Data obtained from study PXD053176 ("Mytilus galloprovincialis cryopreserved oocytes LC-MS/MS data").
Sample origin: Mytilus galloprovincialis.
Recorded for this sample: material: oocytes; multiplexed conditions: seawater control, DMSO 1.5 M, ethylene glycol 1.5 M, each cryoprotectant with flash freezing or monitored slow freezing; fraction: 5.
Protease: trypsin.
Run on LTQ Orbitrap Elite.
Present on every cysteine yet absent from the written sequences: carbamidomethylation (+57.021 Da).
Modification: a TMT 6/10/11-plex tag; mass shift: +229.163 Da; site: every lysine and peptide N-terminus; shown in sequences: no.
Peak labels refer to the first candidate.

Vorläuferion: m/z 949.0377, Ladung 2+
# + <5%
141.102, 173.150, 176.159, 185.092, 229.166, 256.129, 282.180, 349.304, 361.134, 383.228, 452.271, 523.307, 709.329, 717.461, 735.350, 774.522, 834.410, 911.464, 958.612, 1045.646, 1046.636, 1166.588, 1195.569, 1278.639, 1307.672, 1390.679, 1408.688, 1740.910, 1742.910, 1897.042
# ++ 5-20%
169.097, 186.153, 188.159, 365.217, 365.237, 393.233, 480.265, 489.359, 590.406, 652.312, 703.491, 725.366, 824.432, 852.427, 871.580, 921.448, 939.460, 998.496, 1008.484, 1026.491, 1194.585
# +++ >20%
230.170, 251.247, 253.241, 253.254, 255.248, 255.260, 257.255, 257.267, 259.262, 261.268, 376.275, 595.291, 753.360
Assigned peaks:
376.275 y1
489.359 y2
590.406 y3
703.491 y4
774.522 y5
871.580 y6
958.612 y7
1045.646 y8
393.233 b1
480.265 b2
595.291 b3
652.312 b4
753.360 b5
852.427 b6
939.460 b7
1026.491 b8
1194.585 b10
1307.672 b11
735.350 b5-H2O
834.410 b6-H2O
921.448 b7-H2O
1008.484 b8-H2O
365.237 a1
452.271 a2
725.366 a5
824.432 a6
911.464 a7
998.496 a8
1166.588 a10
256.129 int SPA
282.180 int PAL
361.134 int SDGT
383.228 int PALT
230.170 cleaved tag
Proposed sequence: YSDGTVSSPALTIK
Est. probability: 0.99
Mods: only the fixed ones
Molecular formula: C79[13C]8H143N17[15N]2O27
Theoretical neutral mass: 1896.0610 Da
Mass error: -0.1 ppm
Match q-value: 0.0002
Protein match: Obscurin-RhoGEF (MGAL_10B050380, A0A8B6D3Z8)
Location: 2280-2293
Organism: Mytilus galloprovincialis
Neutral mass: 1896.061 Da
Residues whose order the peaks leave open: none